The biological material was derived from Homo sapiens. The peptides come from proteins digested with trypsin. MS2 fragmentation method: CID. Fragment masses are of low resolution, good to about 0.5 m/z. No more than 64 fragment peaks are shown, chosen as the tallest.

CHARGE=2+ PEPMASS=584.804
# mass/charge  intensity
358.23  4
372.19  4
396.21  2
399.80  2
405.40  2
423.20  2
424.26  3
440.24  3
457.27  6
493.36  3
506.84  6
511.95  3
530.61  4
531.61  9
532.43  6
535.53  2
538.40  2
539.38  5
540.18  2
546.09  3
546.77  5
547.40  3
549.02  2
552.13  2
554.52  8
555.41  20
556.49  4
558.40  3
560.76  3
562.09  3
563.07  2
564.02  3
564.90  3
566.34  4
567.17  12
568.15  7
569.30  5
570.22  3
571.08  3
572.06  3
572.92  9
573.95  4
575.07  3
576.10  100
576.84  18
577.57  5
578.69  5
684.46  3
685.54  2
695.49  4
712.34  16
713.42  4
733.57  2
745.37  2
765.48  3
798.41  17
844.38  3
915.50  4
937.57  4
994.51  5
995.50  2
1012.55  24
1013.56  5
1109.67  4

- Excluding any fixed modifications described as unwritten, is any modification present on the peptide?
  Yes, namely carbamidomethylation on C5.

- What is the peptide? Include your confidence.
  1) RPAVC[+57.0215]QPQGR (confidence 0.99)

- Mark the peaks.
  m/z 457.27: y4
m/z 745.37: y6
m/z 844.38: y7
m/z 915.50: y8
m/z 1012.55: y9
m/z 424.26: b4
m/z 712.34: b6
m/z 937.57: b8
m/z 994.51: b9
m/z 440.24: y4-17
m/z 566.34: b5-18
m/z 567.17: b5-17 or y5-18
m/z 576.10: precursor-18^2
m/z 713.42: b6 iso1
m/z 1013.56: y9 iso1

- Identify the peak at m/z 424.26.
  The ion observed at m/z 424.26 is b4. It represents the first 4 residues (RPAV), charge 1+.